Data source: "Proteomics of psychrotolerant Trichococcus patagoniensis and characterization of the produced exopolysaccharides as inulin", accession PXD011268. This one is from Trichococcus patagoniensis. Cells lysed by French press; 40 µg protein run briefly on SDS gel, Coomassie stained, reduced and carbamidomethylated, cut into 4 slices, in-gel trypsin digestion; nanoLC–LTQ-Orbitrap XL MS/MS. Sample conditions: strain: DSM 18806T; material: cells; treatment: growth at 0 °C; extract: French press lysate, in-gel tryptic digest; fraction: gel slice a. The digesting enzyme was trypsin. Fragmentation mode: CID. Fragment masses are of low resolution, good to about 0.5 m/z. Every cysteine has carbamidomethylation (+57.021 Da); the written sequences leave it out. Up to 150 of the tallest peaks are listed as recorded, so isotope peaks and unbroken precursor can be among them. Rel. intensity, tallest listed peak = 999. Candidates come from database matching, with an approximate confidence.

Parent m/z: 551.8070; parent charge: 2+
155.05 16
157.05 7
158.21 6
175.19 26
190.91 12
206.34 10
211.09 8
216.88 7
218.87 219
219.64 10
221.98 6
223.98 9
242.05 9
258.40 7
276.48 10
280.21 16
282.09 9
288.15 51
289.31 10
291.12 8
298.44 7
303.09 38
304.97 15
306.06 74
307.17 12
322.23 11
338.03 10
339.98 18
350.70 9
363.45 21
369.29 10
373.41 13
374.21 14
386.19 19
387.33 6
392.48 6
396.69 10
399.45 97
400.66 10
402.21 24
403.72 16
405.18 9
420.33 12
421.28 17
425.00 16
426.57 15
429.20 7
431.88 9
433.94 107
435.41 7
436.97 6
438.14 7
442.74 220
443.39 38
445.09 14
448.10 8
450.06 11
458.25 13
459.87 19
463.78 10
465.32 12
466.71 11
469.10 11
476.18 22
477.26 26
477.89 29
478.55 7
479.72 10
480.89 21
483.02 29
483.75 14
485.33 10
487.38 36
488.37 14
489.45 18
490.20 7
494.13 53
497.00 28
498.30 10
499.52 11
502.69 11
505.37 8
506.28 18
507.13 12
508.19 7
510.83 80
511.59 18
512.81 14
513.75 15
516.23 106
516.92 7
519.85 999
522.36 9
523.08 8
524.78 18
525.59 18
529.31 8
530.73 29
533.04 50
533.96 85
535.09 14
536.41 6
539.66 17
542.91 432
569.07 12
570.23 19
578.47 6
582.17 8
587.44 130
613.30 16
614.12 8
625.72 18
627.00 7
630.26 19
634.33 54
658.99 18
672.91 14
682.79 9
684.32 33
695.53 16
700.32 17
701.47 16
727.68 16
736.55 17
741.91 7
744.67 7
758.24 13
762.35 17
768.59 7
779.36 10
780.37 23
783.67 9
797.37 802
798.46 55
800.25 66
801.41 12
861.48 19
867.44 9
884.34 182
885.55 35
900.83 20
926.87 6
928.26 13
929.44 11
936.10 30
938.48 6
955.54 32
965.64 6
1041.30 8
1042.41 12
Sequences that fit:
1. M[Oxidation]ASPLANVKR | 99%
Mods: oxidation on M1
Monoisotopic mass: 1101.5965 Da
Precursor mass error: +2.7 ppm
Intensity explained: 48%
Bonds covered: 6 of 9
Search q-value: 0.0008
Stretches of unproven order: P4-N7
Peak assignments:
y1 +R	175.19
y2 +K	303.09
y3 +V	402.21
y7	797.37
y7(2+)	399.45
y8 +S	884.34
y8(2+)	442.74
y9 +A	955.54
b2 +M[Oxidation]A	218.87
b3 +S	306.06
b8	800.25
y7-NH3	780.37
y8-H2O(2+)	433.94
b3-H2O	288.15
b7-NH3	684.32
y4 or b5	516.23
y5 or b6	587.44
p-H2O(2+)	542.91
y7 M+1	798.46
b8 M+1	801.41